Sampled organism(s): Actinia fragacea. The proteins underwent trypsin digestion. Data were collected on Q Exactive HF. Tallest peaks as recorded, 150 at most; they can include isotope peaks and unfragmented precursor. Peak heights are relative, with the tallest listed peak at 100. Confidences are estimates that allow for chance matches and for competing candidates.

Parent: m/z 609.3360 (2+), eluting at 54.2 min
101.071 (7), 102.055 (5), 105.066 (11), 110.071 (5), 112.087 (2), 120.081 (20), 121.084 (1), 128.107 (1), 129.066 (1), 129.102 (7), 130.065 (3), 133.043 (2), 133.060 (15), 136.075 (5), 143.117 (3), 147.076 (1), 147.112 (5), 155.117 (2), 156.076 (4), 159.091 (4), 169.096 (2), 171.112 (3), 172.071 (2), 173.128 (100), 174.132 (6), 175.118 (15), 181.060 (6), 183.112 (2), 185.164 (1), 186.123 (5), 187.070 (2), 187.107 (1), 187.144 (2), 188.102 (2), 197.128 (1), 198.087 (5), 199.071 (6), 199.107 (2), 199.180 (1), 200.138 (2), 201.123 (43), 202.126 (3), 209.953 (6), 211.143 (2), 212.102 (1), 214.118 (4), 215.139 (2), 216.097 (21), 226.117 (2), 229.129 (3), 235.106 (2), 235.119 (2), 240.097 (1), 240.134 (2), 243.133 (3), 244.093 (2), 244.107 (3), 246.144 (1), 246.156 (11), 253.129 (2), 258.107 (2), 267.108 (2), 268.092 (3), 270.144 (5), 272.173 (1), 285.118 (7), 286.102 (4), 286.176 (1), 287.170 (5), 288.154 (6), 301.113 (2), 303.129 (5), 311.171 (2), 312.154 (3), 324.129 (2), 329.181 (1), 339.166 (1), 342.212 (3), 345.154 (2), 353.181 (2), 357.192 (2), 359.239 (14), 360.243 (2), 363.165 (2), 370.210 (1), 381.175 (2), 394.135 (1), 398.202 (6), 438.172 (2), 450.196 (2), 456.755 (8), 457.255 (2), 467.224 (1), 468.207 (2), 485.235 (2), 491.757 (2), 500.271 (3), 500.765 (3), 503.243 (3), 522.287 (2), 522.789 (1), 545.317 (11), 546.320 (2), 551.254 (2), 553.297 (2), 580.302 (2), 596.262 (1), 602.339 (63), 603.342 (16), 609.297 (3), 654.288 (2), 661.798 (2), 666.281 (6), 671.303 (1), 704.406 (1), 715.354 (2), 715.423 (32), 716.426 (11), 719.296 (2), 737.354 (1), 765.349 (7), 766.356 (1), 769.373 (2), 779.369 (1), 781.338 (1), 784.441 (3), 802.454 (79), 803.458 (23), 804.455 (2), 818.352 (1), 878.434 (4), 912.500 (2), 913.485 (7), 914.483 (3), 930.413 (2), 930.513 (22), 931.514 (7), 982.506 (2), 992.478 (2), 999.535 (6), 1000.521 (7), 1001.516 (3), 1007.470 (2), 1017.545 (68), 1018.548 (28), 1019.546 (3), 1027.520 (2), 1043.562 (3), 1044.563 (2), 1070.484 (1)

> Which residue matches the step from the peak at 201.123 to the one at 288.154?
That is a gap of 87.031, so it matches serine (S) (residue mass 87.032).

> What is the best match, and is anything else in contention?
SLSQSLGWIAR (near certain, 99%)

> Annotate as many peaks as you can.
- 101.071: imm Q
- 112.087: imm R-NH3
- 143.117: int. LG-CO
- 159.091: imm W
- 171.112: int. LG
- 173.128: a2
- 174.132: a2 iso1
- 175.118: y1
- 183.112: b2-H2O
- 188.102: int. SQ-CO
- 198.087: int. SQ-H2O
- 201.123: b2
- 202.126: b2 iso1
- 216.097: int. SQ
- 229.129: y2-NH3
- 244.107: int. GW
- 246.156: y2
- 270.144: b3-H2O
- 285.118: int. SQS-H2O
- 288.154: b3
- 303.129: int. SQS
- 311.171: int. LSQ-H2O
- 329.181: int. LSQ
- 342.212: y3-NH3
- 357.192: int. LGW
- 359.239: y3
- 360.243: y3 iso1
- 398.202: b4-H2O
- 456.755: y8-H2O^2
- 457.255: y8-H2O^2 iso1
- 485.235: b5-H2O
- 500.271: y9-H2O^2
- 500.765: y9-NH3^2
- 503.243: b5
- 545.317: y4
- 546.320: y4 iso1
- 602.339: y5
- 603.342: y5 iso1
- 715.423: y6
- 716.426: y6 iso1
- 784.441: y7-H2O
- 802.454: y7
- 803.458: y7 iso1
- 804.455: y7 iso2
- 912.500: y8-H2O
- 913.485: y8-NH3
- 914.483: y8-NH3 iso1
- 930.513: y8
- 931.514: y8 iso1
- 999.535: y9-H2O
- 1000.521: y9-NH3
- 1001.516: y9-NH3 iso1
- 1017.545: y9
- 1018.548: y9 iso1
- 1019.546: y9 iso2

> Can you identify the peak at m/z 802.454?
You are looking at y7 at m/z 802.454, which corresponds to the last 7 residues (SLGWIAR), charge 1+.

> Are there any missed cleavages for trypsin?
It has none.

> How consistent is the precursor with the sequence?
The error is +0.8 ppm, given a calculated m/z of 609.3355.